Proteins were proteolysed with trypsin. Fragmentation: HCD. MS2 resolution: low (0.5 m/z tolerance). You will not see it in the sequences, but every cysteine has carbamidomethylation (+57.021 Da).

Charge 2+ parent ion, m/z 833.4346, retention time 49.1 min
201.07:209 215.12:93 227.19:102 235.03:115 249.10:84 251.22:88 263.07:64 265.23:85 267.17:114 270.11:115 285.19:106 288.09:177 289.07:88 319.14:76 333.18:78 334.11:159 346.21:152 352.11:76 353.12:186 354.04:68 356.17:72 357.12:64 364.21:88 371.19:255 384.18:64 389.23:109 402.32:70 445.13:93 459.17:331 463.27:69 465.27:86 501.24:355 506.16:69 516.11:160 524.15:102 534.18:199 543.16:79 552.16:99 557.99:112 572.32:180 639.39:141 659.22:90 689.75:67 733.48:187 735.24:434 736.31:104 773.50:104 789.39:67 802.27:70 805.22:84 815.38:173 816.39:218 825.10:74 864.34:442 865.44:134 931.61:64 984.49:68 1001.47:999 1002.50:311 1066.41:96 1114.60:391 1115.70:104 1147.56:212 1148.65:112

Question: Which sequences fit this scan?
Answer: SLSTYIHEYLGLNR
Probability correct: 0.99
Other possibilities: none close

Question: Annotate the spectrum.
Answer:
1001.47  y8
864.34  y7
735.24  y6
1114.60  y9
501.24  y8++
459.17  y4
1002.50  y8 isotope
371.19  b4-H2O
201.07  b2
534.18  b5-H2O
733.48  y12++
572.32  y5
288.09  b3
639.39  y10++
865.44  y7 isotope
270.11  b3-H2O
557.99  y9++
389.23  b4
1115.70  y9 isotope
736.31  y6 isotope
524.15  a5
552.16  b5
289.07  y2
402.32  y3
802.27  b7
984.49  y8-NH3
384.18  y3-H2O

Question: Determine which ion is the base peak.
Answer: The peak at m/z 1001.47 is the ion y8, which here means the last 8 residues (HEYLGLNR), charge 1+.

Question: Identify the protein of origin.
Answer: Polyketide biosynthesis 3-hydroxy-3-methylglutaryl-ACP synthase PksG (pksG, P40830), residues 90 to 103.

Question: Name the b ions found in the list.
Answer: b2, b3, b4, b5 and b7.

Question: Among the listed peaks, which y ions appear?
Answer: y2, y3, y4, y5, y6, y7, y8, y9, y10 and y12.